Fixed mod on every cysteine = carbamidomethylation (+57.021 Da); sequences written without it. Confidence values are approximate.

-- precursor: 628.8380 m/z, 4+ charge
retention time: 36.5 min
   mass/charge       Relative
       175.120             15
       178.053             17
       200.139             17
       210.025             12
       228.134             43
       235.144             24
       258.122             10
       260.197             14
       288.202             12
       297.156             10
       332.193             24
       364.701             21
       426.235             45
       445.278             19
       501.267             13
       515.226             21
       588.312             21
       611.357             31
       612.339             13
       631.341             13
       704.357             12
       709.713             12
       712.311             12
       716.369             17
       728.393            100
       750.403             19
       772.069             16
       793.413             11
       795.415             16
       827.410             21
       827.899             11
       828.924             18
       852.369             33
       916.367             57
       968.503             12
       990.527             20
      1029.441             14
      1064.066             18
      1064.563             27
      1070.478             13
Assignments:
631.341	y6
728.393	y7
364.701	y7^2+
990.527	y19^2+
1064.066	y20^2+
709.713	y20^3+
795.415	y22^3+
200.139	b2
793.413	b14^2+
828.924	b15^2+
968.503	b18-NH3^2+
297.156	int(PAQ)
1064.563	y20^2+ isotope
Hits:
#1 KAWFAEQPRPTATTAKPAQVGEK | strong, 90%
Modified residues: none | Molecular formula: C113H178N32O33 | Mass error: -0.2 ppm | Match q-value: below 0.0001 | Protein: Uncharacterized protein (Esi_0006_0221, D8LQP1) | Protein positions: 412-434 | Taxon: Ectocarpus siliculosus | Measured neutral mass: 2511.323 Da | Residues whose order the peaks leave open: A5-T14, A18-K23

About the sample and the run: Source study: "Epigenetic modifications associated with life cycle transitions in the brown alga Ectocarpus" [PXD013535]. The sample was taken from Ectocarpus siliculosus. Sample details: strain: Ec32; material: histones from isolated nuclei; extract: acid-extracted histones, SDS-PAGE gel band, protease digest. Protease: trypsin. Data were collected with HCD fragmentation on Q Exactive HF-X.